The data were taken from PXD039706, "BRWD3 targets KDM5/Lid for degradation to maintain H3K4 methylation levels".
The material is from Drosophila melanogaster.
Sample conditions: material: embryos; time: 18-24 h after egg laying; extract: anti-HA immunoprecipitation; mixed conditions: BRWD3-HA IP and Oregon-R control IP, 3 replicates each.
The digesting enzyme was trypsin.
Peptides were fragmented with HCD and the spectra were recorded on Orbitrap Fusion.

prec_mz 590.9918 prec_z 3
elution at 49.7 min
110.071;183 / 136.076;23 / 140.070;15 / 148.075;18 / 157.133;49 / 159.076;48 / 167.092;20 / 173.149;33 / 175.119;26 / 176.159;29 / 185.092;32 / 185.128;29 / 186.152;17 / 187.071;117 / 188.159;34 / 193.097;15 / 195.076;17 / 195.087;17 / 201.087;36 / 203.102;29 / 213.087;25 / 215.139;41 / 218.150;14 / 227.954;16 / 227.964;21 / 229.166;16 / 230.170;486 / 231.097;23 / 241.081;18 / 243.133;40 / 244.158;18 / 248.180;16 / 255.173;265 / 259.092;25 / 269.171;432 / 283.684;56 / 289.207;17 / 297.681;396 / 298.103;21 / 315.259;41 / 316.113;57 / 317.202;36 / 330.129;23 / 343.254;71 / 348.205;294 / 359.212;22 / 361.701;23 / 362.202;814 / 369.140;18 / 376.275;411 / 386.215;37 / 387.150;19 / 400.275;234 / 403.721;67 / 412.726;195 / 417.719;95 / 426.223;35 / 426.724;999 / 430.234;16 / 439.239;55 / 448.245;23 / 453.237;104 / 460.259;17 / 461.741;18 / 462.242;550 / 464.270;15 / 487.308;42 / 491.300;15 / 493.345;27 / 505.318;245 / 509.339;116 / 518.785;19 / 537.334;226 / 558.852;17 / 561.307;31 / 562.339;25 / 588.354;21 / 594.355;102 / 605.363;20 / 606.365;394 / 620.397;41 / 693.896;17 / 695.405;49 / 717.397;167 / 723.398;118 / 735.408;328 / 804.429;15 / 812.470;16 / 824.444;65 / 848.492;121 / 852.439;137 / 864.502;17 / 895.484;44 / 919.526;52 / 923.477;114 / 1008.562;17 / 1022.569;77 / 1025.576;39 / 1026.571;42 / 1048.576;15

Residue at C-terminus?
K (lysine).

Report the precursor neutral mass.
It comes to 1769.954 Da, via (m/z − 1.00728) × 3.

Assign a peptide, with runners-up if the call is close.
#1 (+229.16)-LGHGEEALETEK(+229.16), very strong, 99%

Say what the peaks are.
426.724 -> b6++, 362.202 -> b5++, 462.242 -> b7++, 230.170 -> cleaved tag, 269.171 -> b3++, 376.275 -> y1+, 297.681 -> b4++, 606.365 -> y3+, 735.408 -> y4+, 505.318 -> y2+, 400.275 -> b2+, 537.334 -> b3+, 110.071 -> immonium H, 717.397 -> y4-H2O+, 852.439 -> b6+, 848.492 -> y5+, 723.398 -> b5+, 187.071 -> GE internal, 509.339 -> a3+, 923.477 -> b7+, 453.237 -> b7-H2O++, 594.355 -> b4+, 417.719 -> b6-H2O++, 343.254 -> b1+, 824.444 -> a6+, 316.113 -> GEE internal, 919.526 -> y6+, 695.405 -> a5+, 157.133 -> AL-CO internal, 159.076 -> GE-CO internal, 895.484 -> a7+, 487.308 -> y2-H2O+, 315.259 -> a1+, 215.139 -> LE-CO internal, 243.133 -> LE internal, 201.087 -> EA internal, 203.102 -> ET-CO internal, 185.128 -> AL internal, 259.092 -> EE internal, 213.087 -> ET-H2O internal, 231.097 -> ET internal, 330.129 -> EEA internal, 588.354 -> y3-H2O+, 298.103 -> GEE-H2O internal, 167.092 -> GH-CO internal, 518.785 -> b8++, 387.150 -> GEEA internal, 241.081 -> EE-H2O internal, 244.158 -> y2-H2O++, 195.087 -> GH internal, 1048.576 -> y7+

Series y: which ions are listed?
y1, y2, y3, y4, y5, y6 and y7.

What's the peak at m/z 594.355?
Peak at m/z 594.355, assigned b4+: the first 4 residues (LGHG), charge 1+.

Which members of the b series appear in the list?
b1, b2, b3, b4, b5, b6, b7 and b8.

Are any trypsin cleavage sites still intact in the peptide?
No, none.